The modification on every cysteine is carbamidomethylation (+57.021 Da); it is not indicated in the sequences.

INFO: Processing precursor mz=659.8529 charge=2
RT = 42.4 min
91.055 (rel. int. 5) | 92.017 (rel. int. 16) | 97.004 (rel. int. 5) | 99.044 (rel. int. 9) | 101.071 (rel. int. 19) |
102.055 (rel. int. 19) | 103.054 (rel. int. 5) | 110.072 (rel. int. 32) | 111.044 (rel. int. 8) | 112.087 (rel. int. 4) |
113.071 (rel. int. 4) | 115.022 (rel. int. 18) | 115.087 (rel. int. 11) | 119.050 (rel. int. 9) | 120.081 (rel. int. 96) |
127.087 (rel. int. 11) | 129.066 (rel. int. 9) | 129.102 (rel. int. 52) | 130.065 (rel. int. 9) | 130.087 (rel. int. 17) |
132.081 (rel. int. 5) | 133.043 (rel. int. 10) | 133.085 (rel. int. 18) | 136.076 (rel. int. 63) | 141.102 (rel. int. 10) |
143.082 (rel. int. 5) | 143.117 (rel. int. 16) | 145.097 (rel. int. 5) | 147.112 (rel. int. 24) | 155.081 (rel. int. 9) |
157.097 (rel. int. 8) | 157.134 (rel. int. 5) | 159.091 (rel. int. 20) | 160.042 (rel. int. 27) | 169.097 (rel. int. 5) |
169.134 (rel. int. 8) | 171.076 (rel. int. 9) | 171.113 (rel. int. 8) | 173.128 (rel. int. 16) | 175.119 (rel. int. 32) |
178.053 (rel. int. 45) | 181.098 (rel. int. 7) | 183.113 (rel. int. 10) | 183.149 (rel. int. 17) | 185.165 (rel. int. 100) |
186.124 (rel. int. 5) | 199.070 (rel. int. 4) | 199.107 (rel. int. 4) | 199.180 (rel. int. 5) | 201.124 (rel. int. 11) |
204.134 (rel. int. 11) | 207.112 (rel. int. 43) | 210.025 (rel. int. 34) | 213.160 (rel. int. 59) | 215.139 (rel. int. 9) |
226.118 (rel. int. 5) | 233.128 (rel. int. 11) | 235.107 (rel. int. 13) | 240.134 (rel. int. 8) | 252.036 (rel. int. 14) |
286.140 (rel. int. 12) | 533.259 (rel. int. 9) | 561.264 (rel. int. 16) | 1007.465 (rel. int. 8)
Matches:
- VIVGEFLGNGEGK (prob. 0.90)
Modifications: none
Calculated monoisotopic mass: 1317.6929 Da
Error: -1.2 ppm
Intensity explained: 37%
Bond coverage: 4 of 12
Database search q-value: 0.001
Precursor neutral mass: 1317.691 Da
Stretches of unproven order: V1-I2, V3-L7, G8-E11
Peak labels: 102.055: E immonium, 120.081: F immonium, 129.102: y1-H2O, 130.087: y1-NH3, 147.112: y1, 185.165: a2, 186.124: y2-H2O, 204.134: y2, 213.160: b2, 286.140: int(VGE), 561.264: y6

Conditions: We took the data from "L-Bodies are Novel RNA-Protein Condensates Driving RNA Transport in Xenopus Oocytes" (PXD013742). Taxonomy: Xenopus laevis. Sample conditions: material: oocyte lysate, cross-linked, size-exclusion void-volume fractions; time: stage II oocyte; treatment: control IgG immunoprecipitation. Proteins were digested with trypsin. The instrument was Q Exactive.